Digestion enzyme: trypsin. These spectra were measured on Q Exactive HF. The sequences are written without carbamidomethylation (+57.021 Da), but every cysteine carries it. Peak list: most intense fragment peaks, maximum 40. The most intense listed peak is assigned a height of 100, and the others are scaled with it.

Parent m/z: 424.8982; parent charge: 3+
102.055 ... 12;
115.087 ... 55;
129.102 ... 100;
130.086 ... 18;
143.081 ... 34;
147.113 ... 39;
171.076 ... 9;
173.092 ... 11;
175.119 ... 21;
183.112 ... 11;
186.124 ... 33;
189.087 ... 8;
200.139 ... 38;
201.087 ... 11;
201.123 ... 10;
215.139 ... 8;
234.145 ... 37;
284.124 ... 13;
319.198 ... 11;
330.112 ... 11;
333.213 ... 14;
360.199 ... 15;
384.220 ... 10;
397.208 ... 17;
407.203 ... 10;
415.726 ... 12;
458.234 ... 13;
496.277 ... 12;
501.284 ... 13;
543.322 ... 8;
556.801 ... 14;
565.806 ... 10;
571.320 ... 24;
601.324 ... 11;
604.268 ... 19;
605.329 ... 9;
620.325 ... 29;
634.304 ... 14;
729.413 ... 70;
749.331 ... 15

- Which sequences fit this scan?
  AAESGKPADIVSK 99%

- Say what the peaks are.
  m/z 147.113: y1
m/z 234.145: y2
m/z 333.213: y3
m/z 729.413: y7
m/z 501.284: y10(2+)
m/z 565.806: y11(2+)
m/z 601.324: y12(2+)
m/z 143.081: b2
m/z 129.102: y1-18
m/z 130.086: y1-17
m/z 215.139: y4-17(2+)
m/z 556.801: y11-18(2+)
m/z 115.087: a2
m/z 173.092: int AE-28
m/z 186.124: int GK
m/z 201.087: int AE
m/z 284.124: int PAD
m/z 397.208: int PADI
m/z 496.277: int PADIV
m/z 102.055: Imm-E

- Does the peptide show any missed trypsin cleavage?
  None.

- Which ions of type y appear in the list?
  y1, y2, y3, y7, y10, y11 and y12.

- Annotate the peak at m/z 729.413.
  The ion y7 gives the peak at m/z 729.413; it corresponds to the last 7 residues (PADIVSK), charge 1+.

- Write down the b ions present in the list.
  b2.